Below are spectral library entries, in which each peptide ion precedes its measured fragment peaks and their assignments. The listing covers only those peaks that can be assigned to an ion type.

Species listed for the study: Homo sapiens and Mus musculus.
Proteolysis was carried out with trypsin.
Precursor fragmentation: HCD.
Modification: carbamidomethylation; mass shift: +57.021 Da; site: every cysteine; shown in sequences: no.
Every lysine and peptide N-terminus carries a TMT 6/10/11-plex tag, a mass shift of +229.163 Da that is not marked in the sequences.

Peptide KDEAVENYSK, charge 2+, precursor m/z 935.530
230.169 100 cleaved tag
376.275 23 y1
463.306 27 y2
559.432 8 a1
565.825 8 b6^2
587.427 20 b1
622.847 12 b7^2
626.371 12 y3
702.453 54 b2
740.413 15 y4
803.505 5 a3
831.497 20 b3
869.457 12 y5
874.540 8 a4
902.531 22 b4
926.521 9 precursor-18^2
927.014 21 precursor-17^2
968.523 10 y6
1039.562 9 y7
1130.638 20 b6
1168.602 15 y8
1244.685 18 b7
1283.621 10 y9
1407.760 9 b8
Chance of being right: 0.99

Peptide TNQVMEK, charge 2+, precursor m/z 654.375
230.170 100 cleaved tag
303.223 11 a1
331.218 16 b1
376.275 36 y1
417.262 4 a2
445.260 15 b2
505.318 20 y2
545.323 11 a3
573.319 28 b3
636.358 21 y3
644.388 6 a4
645.862 14 precursor-17^2
672.387 18 b4
735.428 7 y4
803.432 11 b5
932.469 11 b6
977.523 9 y6
Chance of being right: 0.99

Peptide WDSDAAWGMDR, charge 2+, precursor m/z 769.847
112.087 4 imm(R-17)
158.092 8 y1-17
159.092 32 imm(W)
175.119 82 y1
230.170 100 cleaved tag
244.108 5 WG internal
273.119 18 y2-17
290.144 4 y2
388.253 8 a1
404.160 7 y3-17
416.249 16 b1
461.180 13 y4-17
478.207 13 y4
490.176 5 WGMD internal
531.276 33 b2
647.257 11 y5-17
664.288 9 y5
733.333 54 b4
735.314 5 y6
804.368 26 b5
806.357 76 y7
847.410 7 a6
875.404 48 b6
921.382 5 y8
1008.412 48 y9
1033.495 8 a7
1061.470 5 b7
1118.502 15 b8
1123.437 17 y10
1364.549 15 b10
Chance of being right: 0.99